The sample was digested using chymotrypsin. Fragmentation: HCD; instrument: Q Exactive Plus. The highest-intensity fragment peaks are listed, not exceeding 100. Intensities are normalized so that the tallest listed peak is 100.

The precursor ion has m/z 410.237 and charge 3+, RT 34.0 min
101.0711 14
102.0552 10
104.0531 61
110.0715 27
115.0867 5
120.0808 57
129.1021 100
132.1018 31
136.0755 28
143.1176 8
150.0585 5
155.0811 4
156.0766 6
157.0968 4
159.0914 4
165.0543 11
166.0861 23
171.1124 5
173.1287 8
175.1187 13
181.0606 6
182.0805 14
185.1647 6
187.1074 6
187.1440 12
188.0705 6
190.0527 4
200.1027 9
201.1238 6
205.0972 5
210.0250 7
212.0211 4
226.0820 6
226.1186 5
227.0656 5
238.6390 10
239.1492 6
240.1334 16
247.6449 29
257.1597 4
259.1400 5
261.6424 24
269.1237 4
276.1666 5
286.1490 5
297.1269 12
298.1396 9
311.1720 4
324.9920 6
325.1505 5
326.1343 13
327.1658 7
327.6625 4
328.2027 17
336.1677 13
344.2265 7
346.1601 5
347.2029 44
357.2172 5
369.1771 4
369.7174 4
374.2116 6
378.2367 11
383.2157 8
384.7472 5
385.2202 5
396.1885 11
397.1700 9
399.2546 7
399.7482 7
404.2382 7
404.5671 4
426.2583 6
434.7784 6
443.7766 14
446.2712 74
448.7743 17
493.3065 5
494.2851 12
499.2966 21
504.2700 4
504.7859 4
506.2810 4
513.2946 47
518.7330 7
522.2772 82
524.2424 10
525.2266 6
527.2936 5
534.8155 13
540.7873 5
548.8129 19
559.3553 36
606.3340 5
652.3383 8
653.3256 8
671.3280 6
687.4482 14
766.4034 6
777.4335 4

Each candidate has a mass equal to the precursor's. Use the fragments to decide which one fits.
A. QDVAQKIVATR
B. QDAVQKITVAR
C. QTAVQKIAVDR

Best fit: A
A count of matched b and y ions gives 9 for A, 6 for B and 1 for C.

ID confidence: secure, 99%
Interpreted peaks: 446.2712 is y4 | 347.2029 is y3 | 559.3553 is y5 | 687.4482 is y6 | 101.0711 is a1 | 443.7766 is y8++ | 326.1343 is b3-NH3 | 175.1187 is y1 | 396.1885 is b4-H2O | 524.2424 is b5-H2O | 397.1700 is b4-NH3 | 653.3256 is b6-NH3 | 383.2157 is b7-H2O++ | 652.3383 is b6-H2O | 327.1658 is b6-NH3++ | 404.2382 is parent-H2O+++ | 399.7482 is y7-NH3++ | 344.2265 is y6++ | 399.2546 is y7-H2O++ | 226.0820 is b2-H2O | 525.2266 is b5-NH3 | 766.4034 is b7-NH3 | 227.0656 is b2-NH3 | 276.1666 is y2 | 325.1505 is b3-H2O | 259.1400 is y2-NH3 | 493.3065 is y9++